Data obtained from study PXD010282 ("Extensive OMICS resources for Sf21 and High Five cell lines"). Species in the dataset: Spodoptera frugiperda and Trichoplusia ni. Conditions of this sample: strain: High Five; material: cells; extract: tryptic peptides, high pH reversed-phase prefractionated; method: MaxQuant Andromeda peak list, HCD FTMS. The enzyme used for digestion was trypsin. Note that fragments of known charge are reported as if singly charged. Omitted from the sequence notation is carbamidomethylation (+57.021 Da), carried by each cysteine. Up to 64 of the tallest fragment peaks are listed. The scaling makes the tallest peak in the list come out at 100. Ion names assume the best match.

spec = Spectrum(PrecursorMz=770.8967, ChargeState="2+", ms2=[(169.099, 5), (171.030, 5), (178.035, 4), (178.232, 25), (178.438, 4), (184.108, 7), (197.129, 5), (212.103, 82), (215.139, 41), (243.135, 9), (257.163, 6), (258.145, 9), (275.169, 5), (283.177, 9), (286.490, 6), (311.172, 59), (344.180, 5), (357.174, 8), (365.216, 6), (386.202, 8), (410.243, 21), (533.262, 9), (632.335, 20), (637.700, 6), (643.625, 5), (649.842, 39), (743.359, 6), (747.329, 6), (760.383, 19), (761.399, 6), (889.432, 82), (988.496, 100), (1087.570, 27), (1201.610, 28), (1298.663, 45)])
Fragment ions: 184.11 is internal PN-CO | 212.10 is internal PN | 215.14 is a2+ | 243.14 is b2+ | 257.16 is y2-H2O+ | 258.15 is y2-NH3+ | 275.17 is y2+ | 311.17 is internal PNV | 386.20 is y3-H2O+ | 410.24 is internal PNVV | 533.26 is y4+ | 632.34 is y5+ | 649.84 is y11++ | 743.36 is y6-NH3+ | 760.38 is y6+ | 889.43 is y7+ | 988.50 is y8+ | 1087.57 is y9+ | 1201.61 is y10+ | 1298.66 is y11+
Peptide matches:
1. ELPNVVEQVEEQK (99%)
Modified residues: none
Monoisotopic mass: 1539.7781 Da
Intensity explained: 86%
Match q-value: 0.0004
Precursor neutral mass: 1539.779 Da